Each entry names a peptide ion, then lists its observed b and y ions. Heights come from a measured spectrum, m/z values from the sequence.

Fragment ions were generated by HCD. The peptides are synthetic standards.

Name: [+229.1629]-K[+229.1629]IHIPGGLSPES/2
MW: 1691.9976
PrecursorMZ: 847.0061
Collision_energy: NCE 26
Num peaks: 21
235.092 2 y2
332.145 44 y3
419.177 16 y4
552.868 7 b6(2+)
581.379 14 b7(2+)
587.428 14 b1
637.921 45 b8(2+)
646.304 1 y7
681.437 85 b9(2+)
700.512 11 b2
729.964 4 b10(2+)
743.357 100 y8
794.485 66 b11(2+)
837.571 48 b3
856.441 9 y9
950.655 91 b4
993.500 4 y10
1106.584 2 y11
1161.751 1 b7
1274.835 7 b8
1361.867 8 b9

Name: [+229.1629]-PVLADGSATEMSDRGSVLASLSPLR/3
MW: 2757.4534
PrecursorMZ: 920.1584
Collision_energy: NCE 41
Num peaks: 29
175.119 66 y1
385.256 21 y3
426.291 59 b2
472.288 19 y4
539.375 34 b3
610.413 22 b4
628.378 57 y12(2+)
672.404 18 y6
725.440 52 b5
729.407 9 y14(2+)
743.441 29 y7
782.461 16 b6
794.927 13 y15(2+)
856.525 41 y8
869.493 25 b7
940.530 12 b8
955.594 11 y9
1008.517 24 b18(2+)
1017.518 100 y20(2+)
1041.578 12 b9
1042.625 16 y10
1087.552 10 b20(2+)
1099.647 52 y11
1110.550 17 y22(2+)
1167.092 10 y23(2+)
1170.620 17 b10
1187.610 9 b22(2+)
1292.678 13 b24(2+)
1301.661 24 b11

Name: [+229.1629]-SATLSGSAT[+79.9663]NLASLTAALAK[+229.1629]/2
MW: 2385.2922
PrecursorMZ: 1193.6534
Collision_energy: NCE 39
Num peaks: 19
317.202 26 b1
376.276 100 y1
388.239 20 b2
447.313 44 y2
489.287 46 b3
560.397 31 y3
602.371 28 b4
631.434 21 y4
689.403 26 b5
702.471 16 y5
746.425 12 b6
803.519 26 y6
833.457 19 b7
904.494 14 b8
916.603 7 y7
1003.635 19 y8
1074.672 12 y9
1187.756 13 y10
1301.799 7 y11

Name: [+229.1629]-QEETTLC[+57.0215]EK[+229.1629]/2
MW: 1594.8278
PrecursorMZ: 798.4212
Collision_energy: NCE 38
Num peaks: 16
358.229 79 b1
376.276 100 y1
487.271 59 b2
505.318 33 y2
616.314 65 b3
665.349 67 y3
717.362 38 b4
778.433 51 y4
818.409 68 b5
879.481 35 y5
931.493 35 b6
980.528 51 y6
1091.524 19 b7
1109.571 35 y7
1220.567 21 b8
1238.614 39 y8

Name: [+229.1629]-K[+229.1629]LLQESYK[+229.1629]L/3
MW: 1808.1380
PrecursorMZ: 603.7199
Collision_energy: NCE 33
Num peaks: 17
294.218 21 b1(2+)
350.760 44 b2(2+)
407.302 100 b3(2+)
471.331 75 b4(2+)
489.360 29 y2
535.852 87 b5(2+)
579.368 49 b6(2+)
587.428 9 b1
652.423 28 y3
660.900 18 b7(2+)
700.512 6 b2
739.455 50 y4
868.498 37 y5
996.556 33 y6
1109.640 15 y7
1222.724 7 y8
1320.793 4 b7

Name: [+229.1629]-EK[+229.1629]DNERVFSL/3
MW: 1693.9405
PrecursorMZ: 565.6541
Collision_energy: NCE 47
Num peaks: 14
132.102 33 y1
219.134 34 y2
358.739 12 b2(2+)
359.213 31 b1
416.252 100 b3(2+)
465.271 3 y4
473.274 50 b4(2+)
537.795 57 b5(2+)
621.372 14 y5
668.875 2 y9(2+)
750.414 4 y6
864.457 18 y7
979.484 3 y8
1074.583 8 b5

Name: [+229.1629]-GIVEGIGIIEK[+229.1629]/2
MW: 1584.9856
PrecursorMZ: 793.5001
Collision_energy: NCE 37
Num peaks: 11
376.276 100 y1
400.276 48 b2
505.318 4 y2
618.402 25 y3
628.387 28 b4
788.508 25 y5
798.492 37 b6
958.613 16 y7
968.598 23 b8
1186.724 7 y9
1210.724 15 b10

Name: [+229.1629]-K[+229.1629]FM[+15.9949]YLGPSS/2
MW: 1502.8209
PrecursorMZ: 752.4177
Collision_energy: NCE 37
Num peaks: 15
193.082 17 y2
290.135 100 y3
347.156 48 y4
460.240 7 y5
522.801 63 b4(2+)
579.343 49 b5(2+)
587.428 41 b1
607.854 56 b6(2+)
656.380 4 b7(2+)
699.896 10 b8(2+)
734.497 20 b2
881.532 10 b3
1044.595 13 b4
1157.679 7 b5
1214.701 6 b6

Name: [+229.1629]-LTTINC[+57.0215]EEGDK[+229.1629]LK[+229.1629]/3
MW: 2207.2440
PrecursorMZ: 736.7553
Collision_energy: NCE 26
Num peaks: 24
343.254 23 b1
376.276 17 y1
423.812 100 y3(2+)
444.302 8 b2
481.326 3 y4(2+)
489.360 6 y2
509.837 36 y5(2+)
545.350 8 b3
574.358 23 y6(2+)
638.879 3 y7(2+)
658.434 9 b4
772.477 7 b5
775.916 18 y9(2+)
832.458 8 y10(2+)
846.618 4 y3
860.453 9 b11(2+)
882.982 16 y11(2+)
916.995 15 b12(2+)
932.507 4 b6
933.506 48 y12(2+)
961.645 2 y4
1061.550 8 b7
1190.592 11 b8
1362.641 28 b10

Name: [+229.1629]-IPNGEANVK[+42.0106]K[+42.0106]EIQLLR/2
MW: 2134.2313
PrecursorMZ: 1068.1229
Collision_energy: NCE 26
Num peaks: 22
175.119 9 y1
343.254 100 b1
401.287 2 y3
529.346 3 y4
554.350 2 b3
611.371 2 b4
642.430 6 y5
682.890 2 b10(2+)
740.414 6 b5
747.412 2 b11(2+)
771.472 3 y6
896.999 63 y15(2+)
924.525 5 b14(2+)
925.494 3 b7
941.578 5 y7
1024.562 5 b8
1111.683 7 y8
1194.668 3 b9
1210.752 3 y9
1324.795 3 y10
1395.832 6 y11
1792.992 23 y15

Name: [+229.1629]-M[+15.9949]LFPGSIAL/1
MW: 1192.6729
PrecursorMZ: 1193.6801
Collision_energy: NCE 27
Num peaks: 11
377.206 13 b1
490.290 18 b2
557.329 27 y6
637.358 100 b3
704.398 9 y7
734.411 2 b4
791.432 4 b5
817.482 1 y8
878.464 13 b6
991.548 25 b7
1062.586 19 b8

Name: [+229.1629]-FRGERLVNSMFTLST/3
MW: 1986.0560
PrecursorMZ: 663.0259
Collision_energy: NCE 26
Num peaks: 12
120.066 19 y1
207.098 40 y2
320.182 4 y3
360.206 2 b4(2+)
421.229 2 y4
601.354 2 b8(2+)
644.870 2 b9(2+)
710.390 9 b10(2+)
783.924 16 b11(2+)
834.448 64 b12(2+)
890.990 100 b13(2+)
934.506 29 b14(2+)

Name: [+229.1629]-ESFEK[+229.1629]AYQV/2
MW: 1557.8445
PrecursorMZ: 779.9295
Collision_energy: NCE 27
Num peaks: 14
246.145 4 y2
359.213 17 b1
446.245 6 b2
540.310 18 b5(2+)
575.829 30 b6(2+)
593.313 5 b3
657.361 64 b7(2+)
721.390 100 b8(2+)
722.356 17 b4
837.503 11 y5
966.546 5 y6
1113.614 3 y7
1200.646 11 y8
1313.714 3 b7

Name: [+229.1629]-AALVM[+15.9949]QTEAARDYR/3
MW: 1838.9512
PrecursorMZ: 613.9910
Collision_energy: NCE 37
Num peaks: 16
175.119 11 y1
301.207 5 b1
338.182 100 y2
372.244 8 b2
376.196 6 y6(2+)
440.717 2 y7(2+)
453.209 2 y3
485.328 18 b3
555.270 2 y9(2+)
584.397 18 b4
609.310 3 y4
731.432 2 b5
751.385 2 y6
751.895 18 b12(2+)
833.427 1 b13(2+)
981.475 1 y8